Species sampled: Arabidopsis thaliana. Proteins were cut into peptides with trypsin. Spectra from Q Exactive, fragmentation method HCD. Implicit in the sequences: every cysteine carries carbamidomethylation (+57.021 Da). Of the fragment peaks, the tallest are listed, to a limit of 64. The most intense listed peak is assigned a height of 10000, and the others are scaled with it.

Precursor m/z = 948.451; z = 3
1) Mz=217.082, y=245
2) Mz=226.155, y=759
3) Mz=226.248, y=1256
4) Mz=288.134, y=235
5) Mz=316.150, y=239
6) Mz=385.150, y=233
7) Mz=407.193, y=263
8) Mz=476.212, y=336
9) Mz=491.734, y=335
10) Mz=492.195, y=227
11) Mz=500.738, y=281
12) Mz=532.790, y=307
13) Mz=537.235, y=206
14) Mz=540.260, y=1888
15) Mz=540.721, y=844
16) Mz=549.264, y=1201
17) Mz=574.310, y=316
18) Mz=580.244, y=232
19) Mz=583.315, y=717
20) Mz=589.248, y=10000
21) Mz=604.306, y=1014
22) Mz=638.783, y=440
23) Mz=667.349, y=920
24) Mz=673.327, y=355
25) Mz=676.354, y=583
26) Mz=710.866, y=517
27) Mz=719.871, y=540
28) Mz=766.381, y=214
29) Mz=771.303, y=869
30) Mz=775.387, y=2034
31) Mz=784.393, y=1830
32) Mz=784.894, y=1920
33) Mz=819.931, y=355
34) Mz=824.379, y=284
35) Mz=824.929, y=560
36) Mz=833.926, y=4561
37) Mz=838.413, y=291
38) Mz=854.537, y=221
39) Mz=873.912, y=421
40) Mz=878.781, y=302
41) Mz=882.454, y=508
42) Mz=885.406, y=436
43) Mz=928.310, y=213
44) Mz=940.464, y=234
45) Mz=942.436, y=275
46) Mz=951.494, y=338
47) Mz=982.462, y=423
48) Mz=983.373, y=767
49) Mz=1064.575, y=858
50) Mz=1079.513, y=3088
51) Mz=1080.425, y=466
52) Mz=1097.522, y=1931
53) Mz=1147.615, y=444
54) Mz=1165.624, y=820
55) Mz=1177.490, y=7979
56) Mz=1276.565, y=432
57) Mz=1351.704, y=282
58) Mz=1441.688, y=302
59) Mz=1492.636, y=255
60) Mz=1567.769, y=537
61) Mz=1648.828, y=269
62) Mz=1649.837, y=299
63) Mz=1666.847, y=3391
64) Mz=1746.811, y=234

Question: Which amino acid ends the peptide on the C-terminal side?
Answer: Arginine [R].

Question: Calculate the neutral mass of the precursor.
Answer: 2842.331 Da, i.e. (m/z − 1.00728) × 3.

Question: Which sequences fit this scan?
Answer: KPHTSTADLLTWSEVPPPDS[+79.9663]PSSASR
Assignment confidence: 0.98

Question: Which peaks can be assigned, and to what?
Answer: 604.306 y6; 771.303 y7; 492.195 y9 2+; 540.721 y10 2+; 1177.490 y11; 589.248 y11 2+; 1276.565 y12; 638.783 y12 2+; 1492.636 y14; 226.155 b2; 838.413 b8; 951.494 b9; 1064.575 b10; 532.790 b10 2+; 1165.624 b11; 583.315 b11 2+; 1351.704 b12; 676.354 b12 2+; 719.871 b13 2+; 1567.769 b14; 784.393 b14 2+; 1666.847 b15; 833.926 b15 2+; 882.454 b16 2+; 673.327 y7-H3PO4; 885.406 y9-H3PO4; 982.462 y10-H3PO4; 491.734 y10-H3PO4 2+; 1079.513 y11-H3PO4; 540.260 y11-H3PO4 2+; 580.244 y11-H2O 2+; 1147.615 b11-H2O; 574.310 b11-H2O 2+; 667.349 b12-H2O 2+; 710.866 b13-H2O 2+; 775.387 b14-H2O 2+; 1648.828 b15-H2O; 824.929 b15-H2O 2+; 942.436 parent-H2O 3+; 217.082 internal SE; 288.134 internal TW; 316.150 internal SEV; 407.193 internal PPPD; 784.894 b14 2+ 13C; 1649.837 b15-H2O 13C

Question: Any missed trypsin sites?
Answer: Missed cleavages: none.

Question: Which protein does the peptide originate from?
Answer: N-lysine methyltransferase (At1g78150, F4IA48), residues 9 to 34 (not unique: other genes encoding it, 1).

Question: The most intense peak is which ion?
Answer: m/z 589.248, ion y11 2+, the last 11 residues (PPPDSPSSASR), charge 2+.

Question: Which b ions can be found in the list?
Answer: b2, b8, b9, b10, b11, b12, b13, b14, b15 and b16.